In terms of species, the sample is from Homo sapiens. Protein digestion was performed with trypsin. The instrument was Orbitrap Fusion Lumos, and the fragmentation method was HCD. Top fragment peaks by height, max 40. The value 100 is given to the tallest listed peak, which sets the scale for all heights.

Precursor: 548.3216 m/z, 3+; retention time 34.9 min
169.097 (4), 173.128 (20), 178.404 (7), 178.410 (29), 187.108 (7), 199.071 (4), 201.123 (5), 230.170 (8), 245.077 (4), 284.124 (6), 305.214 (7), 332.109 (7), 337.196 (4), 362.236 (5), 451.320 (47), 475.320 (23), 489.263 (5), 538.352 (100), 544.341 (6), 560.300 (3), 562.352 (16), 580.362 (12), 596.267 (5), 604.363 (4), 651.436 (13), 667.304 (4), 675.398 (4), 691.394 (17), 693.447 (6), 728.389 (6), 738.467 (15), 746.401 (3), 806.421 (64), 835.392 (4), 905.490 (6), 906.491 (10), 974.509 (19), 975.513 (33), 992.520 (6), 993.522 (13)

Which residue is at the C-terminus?
K, that is, lysine.

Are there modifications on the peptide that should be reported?
Yes, it is modified: a TMTpro tag on the N-terminus and a TMTpro tag on K10.

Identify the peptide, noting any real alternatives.
(tmtpro)-GLSEDVSISK(tmtpro) 99%

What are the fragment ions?
169.097 int(VS-H2O); 173.128 int(LS-CO); 187.108 int(VS); 201.123 int(LS); 245.077 int(ED); 305.214 cleaved tag; 332.109 int(SED); 362.236 b1; 451.320 y1; 475.320 b2; 538.352 y2; 544.341 b3-H2O; 562.352 b3; 651.436 y3; 691.394 b4; 738.467 y4; 806.421 b5; 905.490 b6; 974.509 b7-H2O; 992.520 b7

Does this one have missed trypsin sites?
Count: 0.